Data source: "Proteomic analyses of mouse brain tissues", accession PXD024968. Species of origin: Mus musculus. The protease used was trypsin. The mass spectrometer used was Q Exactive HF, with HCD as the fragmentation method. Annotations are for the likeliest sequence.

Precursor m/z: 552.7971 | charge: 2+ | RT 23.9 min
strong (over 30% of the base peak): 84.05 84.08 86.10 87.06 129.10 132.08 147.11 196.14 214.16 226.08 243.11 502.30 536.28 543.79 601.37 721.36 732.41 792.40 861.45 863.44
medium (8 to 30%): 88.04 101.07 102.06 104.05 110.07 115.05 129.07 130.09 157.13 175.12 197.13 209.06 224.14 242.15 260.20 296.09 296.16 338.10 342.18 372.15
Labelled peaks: 86.10 [immonium L/I] | 863.44 [y8] | 536.28 [y4] | 543.79 [parent-18^2+] | 792.40 [y7] | 721.36 [y6] | 214.16 [a2] | 84.05 [immonium Q-17] | 296.16 [b3-17] | 175.12 [y1] | 242.15 [b2] | 224.14 [b2-18] | 101.07 [a1]
Suggested sequence: QLAAGQPYTR (highly likely)
Modifications: none | Chemical formula: C48H77N15O15 | Precursor mass error: +6.6 ppm | Explained intensity: 38% | Backbone bonds with an ion: 5 of 9 | Protein's organism: Mus musculus | Precursor neutral mass: 1103.580 Da | Order not shown by the fragments: Q1-L2, G5-Q6, P7-T9
Probable co-eluting peptide: NQEMVNQIK [z=2] - 147.11 [y1] | 243.11 [b2] | 260.20 [y2] | 372.15 [b3] | 601.37 [y5] | 732.41 [y6] | 861.45 [y7]